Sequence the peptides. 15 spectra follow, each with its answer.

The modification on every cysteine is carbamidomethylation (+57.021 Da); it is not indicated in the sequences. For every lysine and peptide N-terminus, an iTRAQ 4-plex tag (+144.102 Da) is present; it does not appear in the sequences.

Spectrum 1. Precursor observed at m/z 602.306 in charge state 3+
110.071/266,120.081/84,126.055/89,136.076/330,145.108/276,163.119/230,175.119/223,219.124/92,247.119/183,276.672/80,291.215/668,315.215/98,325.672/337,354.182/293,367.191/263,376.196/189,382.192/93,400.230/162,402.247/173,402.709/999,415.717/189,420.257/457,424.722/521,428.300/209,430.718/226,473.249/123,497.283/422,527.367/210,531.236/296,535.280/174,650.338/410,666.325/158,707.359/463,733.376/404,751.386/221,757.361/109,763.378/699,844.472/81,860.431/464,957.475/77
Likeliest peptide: RSFDTPPPPMDEK [probable, 90%]
Bond coverage: 9 of 12
Explained peaks: 120.08: imm F | 145.11: intact tag | 291.22: y1 | 325.67: b4 2+ | 367.19: b5-H2O 2+ | 376.20: b5 2+ | 382.19: y5 2+ | 402.25: y2-H2O | 415.72: b6-H2O 2+ | 420.26: y2 | 424.72: b6 2+ | 430.72: y6 2+ | 473.25: b7 2+ | 535.28: y3 | 650.34: b4 | 666.33: y4 | 733.38: b5-H2O | 751.39: b5 | 763.38: y5 | 860.43: y6 | 957.48: y7

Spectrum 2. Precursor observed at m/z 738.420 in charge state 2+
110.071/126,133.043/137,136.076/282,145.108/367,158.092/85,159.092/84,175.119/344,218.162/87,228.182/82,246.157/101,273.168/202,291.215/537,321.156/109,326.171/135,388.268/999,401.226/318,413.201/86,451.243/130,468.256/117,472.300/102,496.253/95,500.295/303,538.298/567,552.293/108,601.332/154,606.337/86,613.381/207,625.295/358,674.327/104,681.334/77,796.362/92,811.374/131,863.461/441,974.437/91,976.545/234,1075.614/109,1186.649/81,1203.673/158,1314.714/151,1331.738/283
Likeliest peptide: QQVLPLDSIYR [secure, 99%]
Bond coverage: 6 of 10
Explained peaks: 136.08: imm Y | 145.11: intact tag | 158.09: y1-NH3 | 175.12: y1 | 273.17: b1 | 321.16: y2-NH3 | 326.17: internal PLD | 401.23: b2 | 413.20: internal PLDS | 472.30: a3 | 500.30: b3 | 538.30: y4 | 613.38: b4 | 863.46: y7 | 976.55: y8 | 1075.61: y9 | 1186.65: y10-NH3 | 1203.67: y10

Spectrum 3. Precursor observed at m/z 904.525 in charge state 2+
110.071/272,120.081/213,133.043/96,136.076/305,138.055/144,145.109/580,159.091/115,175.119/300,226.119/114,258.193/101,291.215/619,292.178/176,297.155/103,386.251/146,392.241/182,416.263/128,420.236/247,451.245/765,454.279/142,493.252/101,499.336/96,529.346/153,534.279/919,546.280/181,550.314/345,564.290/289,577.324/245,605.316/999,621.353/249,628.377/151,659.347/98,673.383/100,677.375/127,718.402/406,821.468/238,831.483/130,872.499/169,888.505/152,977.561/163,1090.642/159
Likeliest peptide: FGANAILGVSLAVCK [secure, 99%]
Bond coverage: 12 of 14
Explained peaks: 120.08: imm F | 133.04: imm C(cam) | 145.11: intact tag | 291.22: y1 | 292.18: b1 | 392.24: a3 | 420.24: b3 | 451.25: y2 | 534.28: b4 | 550.31: y3 | 577.32: a5 | 605.32: b5 | 621.35: y4 | 718.40: b6 | 821.47: y6 | 831.48: b7 | 888.51: b8 | 977.56: y8 | 1090.64: y9

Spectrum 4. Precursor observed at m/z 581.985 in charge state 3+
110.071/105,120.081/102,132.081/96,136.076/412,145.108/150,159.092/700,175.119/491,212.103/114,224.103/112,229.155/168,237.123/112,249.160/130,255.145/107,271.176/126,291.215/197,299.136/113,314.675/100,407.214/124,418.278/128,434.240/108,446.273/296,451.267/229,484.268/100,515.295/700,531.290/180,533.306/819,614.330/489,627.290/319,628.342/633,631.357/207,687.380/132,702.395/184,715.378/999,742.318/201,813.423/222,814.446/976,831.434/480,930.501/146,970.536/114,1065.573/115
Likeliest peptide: TSLSPGSGVVTYYLR [secure, 99%]
Bond coverage: 10 of 14
Explained peaks: 136.08: imm Y | 145.11: intact tag | 175.12: y1 | 271.18: y2-NH3 | 299.14: internal PGSG | 418.28: a3 | 434.24: y3-NH3 | 446.27: b3 | 451.27: y3 | 515.30: b4-H2O | 533.31: b4 | 614.33: y4 | 687.38: b6 | 715.38: y5 | 813.42: b8-H2O | 814.45: y6 | 831.43: b8 | 930.50: b9 | 970.54: y8

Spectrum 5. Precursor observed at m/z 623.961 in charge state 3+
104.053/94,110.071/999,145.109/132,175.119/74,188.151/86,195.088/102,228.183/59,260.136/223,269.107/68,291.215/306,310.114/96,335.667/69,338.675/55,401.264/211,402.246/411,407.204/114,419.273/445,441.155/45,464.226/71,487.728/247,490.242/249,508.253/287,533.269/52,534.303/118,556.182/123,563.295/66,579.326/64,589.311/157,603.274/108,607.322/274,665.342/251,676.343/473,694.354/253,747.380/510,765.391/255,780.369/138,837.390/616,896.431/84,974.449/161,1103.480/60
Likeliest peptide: DFTVSAMHGDMDQK [secure, 99%]
Bond coverage: 13 of 13
Explained peaks: 104.05: imm M | 110.07: imm H | 145.11: intact tag | 195.09: internal HG | 260.14: b1 | 269.11: internal MH | 291.22: y1 | 310.11: internal HGD | 401.26: y2-H2O | 402.25: y2-NH3 | 407.20: b2 | 419.27: y2 | 441.16: internal MHGD | 487.73: y7 2+ | 490.24: b3-H2O | 508.25: b3 | 534.30: y3 | 579.33: a4 | 589.31: b4-H2O | 603.27: b10 2+ | 607.32: b4 | 665.34: y4 | 676.34: b5-H2O | 694.35: b5 | 747.38: b6-H2O | 765.39: b6 | 780.37: y5 | 837.39: y6 | 896.43: b7 | 974.45: y7

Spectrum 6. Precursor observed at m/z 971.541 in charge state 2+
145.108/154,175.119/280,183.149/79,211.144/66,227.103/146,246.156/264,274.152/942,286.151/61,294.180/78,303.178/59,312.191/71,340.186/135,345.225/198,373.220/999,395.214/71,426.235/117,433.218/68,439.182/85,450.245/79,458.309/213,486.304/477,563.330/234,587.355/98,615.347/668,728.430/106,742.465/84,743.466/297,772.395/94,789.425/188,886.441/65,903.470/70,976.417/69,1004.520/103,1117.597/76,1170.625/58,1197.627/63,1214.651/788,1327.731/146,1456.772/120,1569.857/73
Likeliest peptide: EVIELPLTNPELFQR [secure, 99%]
Bond coverage: 13 of 14
Explained peaks: 145.11: intact tag | 175.12: y1 | 183.15: internal LP-CO | 211.14: internal LP | 227.10: internal PE | 246.16: a1 | 274.15: b1 | 286.15: y2-NH3 | 294.18: internal PLT-H2O | 303.18: y2 | 312.19: internal PLT | 340.19: internal ELP | 345.23: a2 | 373.22: b2 | 426.24: internal PLTN | 433.22: y3-NH3 | 450.25: y3 | 458.31: a3 | 486.30: b3 | 563.33: y4 | 587.36: a4 | 615.35: b4 | 728.43: b5 | 772.40: y6-NH3 | 789.43: y6 | 886.44: y7-NH3 | 903.47: y7 | 1004.52: y8 | 1117.60: y9 | 1197.63: y10-NH3 | 1214.65: y10 | 1327.73: y11 | 1456.77: y12 | 1569.86: y13

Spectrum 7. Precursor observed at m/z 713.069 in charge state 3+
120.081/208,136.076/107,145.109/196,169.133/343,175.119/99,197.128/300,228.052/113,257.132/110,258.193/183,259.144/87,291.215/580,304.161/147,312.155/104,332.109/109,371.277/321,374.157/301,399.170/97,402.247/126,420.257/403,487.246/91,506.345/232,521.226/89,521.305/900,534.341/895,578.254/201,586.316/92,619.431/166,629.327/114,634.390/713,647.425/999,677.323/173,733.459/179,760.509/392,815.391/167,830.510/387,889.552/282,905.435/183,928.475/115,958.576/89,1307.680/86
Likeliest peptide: LLYLLESTDDPVITEK [secure, 99%]
Bond coverage: 12 of 15
Explained peaks: 136.08: imm Y | 145.11: intact tag | 169.13: internal PV-CO | 197.13: internal PV | 258.19: b1 | 291.22: y1 | 312.16: internal DPV | 332.11: internal TDD | 371.28: b2 | 402.25: y2-H2O | 420.26: y2 | 506.35: a3 | 521.31: y3 | 534.34: b3 | 619.43: a4 | 634.39: y4 | 647.43: b4 | 733.46: y5 | 760.51: b5 | 830.51: y6 | 889.55: b6 | 958.58: b7-H2O | 1307.68: b10

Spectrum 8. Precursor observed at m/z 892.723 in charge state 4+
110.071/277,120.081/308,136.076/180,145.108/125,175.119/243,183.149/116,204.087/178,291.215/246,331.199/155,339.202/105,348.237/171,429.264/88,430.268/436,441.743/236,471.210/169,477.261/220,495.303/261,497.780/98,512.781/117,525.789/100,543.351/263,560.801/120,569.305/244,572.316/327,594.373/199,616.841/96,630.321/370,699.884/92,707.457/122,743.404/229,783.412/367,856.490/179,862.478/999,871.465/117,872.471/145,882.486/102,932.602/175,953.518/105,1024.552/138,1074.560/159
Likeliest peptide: ALQDPNVAAFMVEPIQGEAGVIVPDPGYLTGVR [probable, 90%]
Bond coverage: 8 of 32
Explained peaks: 120.08: imm F | 136.08: imm Y | 145.11: intact tag | 175.12: y1 | 339.20: internal PIQ | 572.32: b4 | 783.41: b6 | 862.48: y8 | 882.49: b7 | 953.52: b8 | 1024.55: b9 | 1074.56: y10

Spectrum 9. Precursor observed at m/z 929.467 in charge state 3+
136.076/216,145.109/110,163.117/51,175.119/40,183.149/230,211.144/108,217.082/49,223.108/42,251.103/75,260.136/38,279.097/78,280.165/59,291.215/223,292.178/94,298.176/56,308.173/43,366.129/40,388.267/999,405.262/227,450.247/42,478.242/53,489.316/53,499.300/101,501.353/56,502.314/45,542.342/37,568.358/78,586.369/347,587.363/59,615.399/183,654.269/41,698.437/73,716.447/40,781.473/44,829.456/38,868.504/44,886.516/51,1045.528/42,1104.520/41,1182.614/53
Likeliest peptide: FLPITTSYDYDAPISEAGDPTPK [secure, 99%]
Bond coverage: 12 of 22
Explained peaks: 136.08: imm Y | 145.11: intact tag | 183.15: internal LP-CO | 211.14: internal LP | 217.08: internal SE | 223.11: internal SY-CO | 251.10: internal SY | 279.10: internal YD | 280.17: internal PIS-H2O | 291.22: y1 | 292.18: b1 | 298.18: internal PIS | 366.13: internal SYD | 388.27: y2 | 405.26: b2 | 489.32: y3 | 502.31: b3 | 568.36: y4-H2O | 586.37: y4 | 615.40: b4 | 698.44: b5-H2O | 716.45: b5 | 829.46: y7 | 886.52: b7-H2O | 1045.53: y9 | 1182.61: b9

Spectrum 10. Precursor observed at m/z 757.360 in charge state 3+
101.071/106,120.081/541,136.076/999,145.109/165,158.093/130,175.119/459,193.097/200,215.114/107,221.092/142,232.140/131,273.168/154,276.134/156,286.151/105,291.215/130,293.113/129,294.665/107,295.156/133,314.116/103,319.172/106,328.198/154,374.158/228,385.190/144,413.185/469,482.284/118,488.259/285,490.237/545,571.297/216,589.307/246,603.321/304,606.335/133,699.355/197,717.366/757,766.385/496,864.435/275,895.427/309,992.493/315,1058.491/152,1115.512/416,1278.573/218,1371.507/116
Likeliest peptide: QTNTQFQYGYEYLGNSGR [secure, 99%]
Bond coverage: 15 of 17
Explained peaks: 101.07: imm Q | 120.08: imm F | 136.08: imm Y | 145.11: intact tag | 158.09: y1-NH3 | 175.12: y1 | 193.10: internal YG-CO | 215.11: y2-NH3 | 221.09: internal YG | 232.14: y2 | 273.17: b1 | 276.13: internal QF | 293.11: internal YE | 319.17: y3 | 488.26: b3 | 490.24: y5 | 571.30: b4-H2O | 589.31: b4 | 603.32: y6 | 699.36: b5-H2O | 717.37: b5 | 766.39: y7 | 864.44: b6 | 895.43: y8 | 992.49: b7 | 1058.49: y9 | 1115.51: y10 | 1278.57: y11

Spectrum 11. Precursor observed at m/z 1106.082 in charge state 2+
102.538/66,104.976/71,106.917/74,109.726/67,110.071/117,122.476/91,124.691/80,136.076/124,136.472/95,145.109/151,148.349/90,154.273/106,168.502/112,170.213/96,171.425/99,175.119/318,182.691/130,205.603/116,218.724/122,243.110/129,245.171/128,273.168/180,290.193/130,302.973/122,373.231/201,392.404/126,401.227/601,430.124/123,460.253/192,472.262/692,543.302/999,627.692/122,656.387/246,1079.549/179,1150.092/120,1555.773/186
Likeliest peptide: GAQAAIVVYDITNQETFAR [probable, 90%]
Bond coverage: 7 of 18
Explained peaks: 136.08: imm Y | 145.11: intact tag | 175.12: y1 | 243.11: internal NQ | 245.17: a2 | 273.17: b2 | 373.23: a3 | 401.23: b3 | 472.26: b4 | 543.30: b5 | 656.39: b6 | 1079.55: y9 | 1555.77: y13

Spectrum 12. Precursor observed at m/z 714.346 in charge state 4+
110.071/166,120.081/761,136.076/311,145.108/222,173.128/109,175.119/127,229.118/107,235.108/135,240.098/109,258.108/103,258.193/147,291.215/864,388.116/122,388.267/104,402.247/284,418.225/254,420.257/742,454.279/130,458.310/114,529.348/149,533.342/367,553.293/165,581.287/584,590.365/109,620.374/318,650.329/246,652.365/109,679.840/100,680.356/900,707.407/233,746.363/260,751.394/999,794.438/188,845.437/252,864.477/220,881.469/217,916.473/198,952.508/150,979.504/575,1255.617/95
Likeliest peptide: LCYVALDFEQEM(+15.99)ATAASSSSLEK [secure, 99%]
Bond coverage: 16 of 22
Explained peaks: 120.08: imm F | 136.08: imm Y | 145.11: intact tag | 229.12: internal LD | 240.10: internal EQ-H2O | 258.11: internal EQ | 258.19: b1 | 291.22: y1 | 402.25: y2-H2O | 418.23: b2 | 420.26: y2 | 533.34: y3 | 553.29: a3 | 581.29: b3 | 620.37: y4 | 652.37: a4 | 680.36: b4 | 707.41: y5 | 751.39: b5 | 794.44: y6 | 864.48: b6 | 881.47: y7 | 952.51: y8 | 979.50: b7 | 1255.62: b9

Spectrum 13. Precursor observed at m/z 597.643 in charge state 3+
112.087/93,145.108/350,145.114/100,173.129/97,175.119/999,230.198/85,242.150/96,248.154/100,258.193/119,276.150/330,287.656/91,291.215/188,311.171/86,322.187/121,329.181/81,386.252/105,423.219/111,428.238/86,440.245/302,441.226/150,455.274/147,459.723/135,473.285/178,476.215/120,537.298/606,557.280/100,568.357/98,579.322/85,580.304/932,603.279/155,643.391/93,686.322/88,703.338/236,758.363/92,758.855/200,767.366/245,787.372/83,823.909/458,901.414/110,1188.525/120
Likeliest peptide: LQSIGTENTEENRR [secure, 99%]
Bond coverage: 8 of 13
Explained peaks: 112.09: imm R-NH3 | 145.11: intact tag | 175.12: y1 | 230.20: a1 | 258.19: b1 | 287.66: y4 2+ | 311.17: internal QSI-H2O | 329.18: internal QSI | 386.25: b2 | 428.24: y3-NH3 | 455.27: b3-H2O | 459.72: y7 2+ | 473.29: b3 | 557.28: y4-NH3 | 568.36: b4-H2O | 603.28: y10 2+ | 643.39: b5 | 686.32: y5-NH3 | 758.36: y13-H2O 2+ | 758.86: y13-NH3 2+ | 767.37: y13 2+ | 787.37: y6-NH3 | 901.41: y7-NH3 | 1188.53: y10-NH3

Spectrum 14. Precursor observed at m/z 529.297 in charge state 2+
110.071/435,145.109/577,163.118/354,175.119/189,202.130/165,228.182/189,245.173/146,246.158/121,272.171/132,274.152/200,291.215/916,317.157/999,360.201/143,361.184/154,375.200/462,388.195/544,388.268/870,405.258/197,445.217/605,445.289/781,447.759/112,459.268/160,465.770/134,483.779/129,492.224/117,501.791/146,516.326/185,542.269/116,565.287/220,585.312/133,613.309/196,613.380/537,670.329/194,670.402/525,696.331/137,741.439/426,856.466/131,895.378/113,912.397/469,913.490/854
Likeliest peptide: GDAGPAGPK [secure, 99%]
Bond coverage: 8 of 8
Explained peaks: 145.11: intact tag | 202.13: b1 | 291.22: y1 | 317.16: b2 | 360.20: a3 | 388.20: b3 | 388.27: y2 | 445.22: b4 | 445.29: y3 | 516.33: y4 | 542.27: b5 | 585.31: a6 | 613.31: b6 | 613.38: y5 | 670.33: b7 | 670.40: y6 | 741.44: y7 | 856.47: y8

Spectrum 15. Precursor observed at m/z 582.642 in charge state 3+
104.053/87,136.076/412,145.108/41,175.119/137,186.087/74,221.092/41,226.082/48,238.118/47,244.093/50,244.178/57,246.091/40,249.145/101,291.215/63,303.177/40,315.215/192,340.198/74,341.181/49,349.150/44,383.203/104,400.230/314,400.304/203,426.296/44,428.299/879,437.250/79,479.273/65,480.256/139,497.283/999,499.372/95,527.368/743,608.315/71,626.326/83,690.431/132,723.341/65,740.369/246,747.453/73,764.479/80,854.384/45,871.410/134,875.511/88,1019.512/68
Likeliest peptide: VALVYGQMNEPPGAR [secure, 99%]
Bond coverage: 13 of 14
Explained peaks: 104.05: imm M | 136.08: imm Y | 145.11: intact tag | 175.12: y1 | 186.09: internal GQ | 221.09: internal YG | 226.08: internal NE-H2O | 244.09: internal NE | 244.18: b1 | 246.09: internal MN | 249.15: y5 2+ | 303.18: y3 | 315.22: b2 | 349.15: internal YGQ | 383.20: y4-NH3 | 400.23: y4 | 400.30: a3 | 428.30: b3 | 480.26: y5-NH3 | 497.28: y5 | 499.37: a4 | 527.37: b4 | 608.32: y6-H2O | 626.33: y6 | 690.43: b5 | 723.34: y7-NH3 | 740.37: y7 | 747.45: b6 | 854.38: y8-NH3 | 871.41: y8 | 875.51: b7

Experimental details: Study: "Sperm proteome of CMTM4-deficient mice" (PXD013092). The sample is from Mus musculus. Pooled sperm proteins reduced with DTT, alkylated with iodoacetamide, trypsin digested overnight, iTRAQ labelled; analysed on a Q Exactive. Recorded for this sample: material: sperm; itraq mix: Cmtm4 knockout and wild type. The peptides come from proteins digested with trypsin. Data acquired on Q Exactive.